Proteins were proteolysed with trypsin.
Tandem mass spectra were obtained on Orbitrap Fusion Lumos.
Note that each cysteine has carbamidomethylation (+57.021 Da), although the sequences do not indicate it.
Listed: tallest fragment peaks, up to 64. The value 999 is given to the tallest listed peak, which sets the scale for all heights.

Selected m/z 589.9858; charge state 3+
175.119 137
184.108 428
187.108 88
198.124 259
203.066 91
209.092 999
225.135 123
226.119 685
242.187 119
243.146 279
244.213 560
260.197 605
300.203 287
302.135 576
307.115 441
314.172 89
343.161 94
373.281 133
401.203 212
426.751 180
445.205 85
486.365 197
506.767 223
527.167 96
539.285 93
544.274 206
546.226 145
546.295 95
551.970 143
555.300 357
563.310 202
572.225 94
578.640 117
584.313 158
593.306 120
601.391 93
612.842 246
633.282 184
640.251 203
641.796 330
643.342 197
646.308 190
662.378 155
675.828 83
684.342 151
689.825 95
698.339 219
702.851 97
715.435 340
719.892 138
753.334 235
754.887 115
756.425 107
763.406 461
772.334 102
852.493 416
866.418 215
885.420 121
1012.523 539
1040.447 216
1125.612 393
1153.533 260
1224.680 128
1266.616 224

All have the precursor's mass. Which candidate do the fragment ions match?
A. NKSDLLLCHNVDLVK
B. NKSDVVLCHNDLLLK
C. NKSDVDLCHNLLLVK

B, NKSDVVLCHNDLLLK.

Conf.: high, 99%
Peak identities: {"226.119": "b2-NH3", "260.197": "y2", "302.135": "internal SDV", "1012.523": "y8", "763.406": "y13^2+", "852.493": "y7", "1125.612": "y9", "715.435": "y6", "641.796": "b11^2+", "243.146": "b2", "612.842": "y10^2+", "506.767": "y8^2+", "698.339": "b12^2+", "401.203": "internal SDVV", "544.274": "b5", "563.310": "y9^2+", "486.365": "y4", "643.342": "b6", "633.282": "b11-NH3^2+", "426.751": "y7^2+", "584.313": "p-NH3^3+", "662.378": "y11^2+", "551.970": "y14^3+", "719.892": "y12^2+", "373.281": "y3", "1224.680": "y10", "225.135": "b2-H2O", "242.187": "y2-H2O", "754.887": "b13^2+", "756.425": "b7", "527.167": "internal CHND", "689.825": "b12-NH3^2+", "343.161": "internal NDL", "601.391": "y5", "203.066": "internal SD", "314.172": "internal DVV", "445.205": "b4"}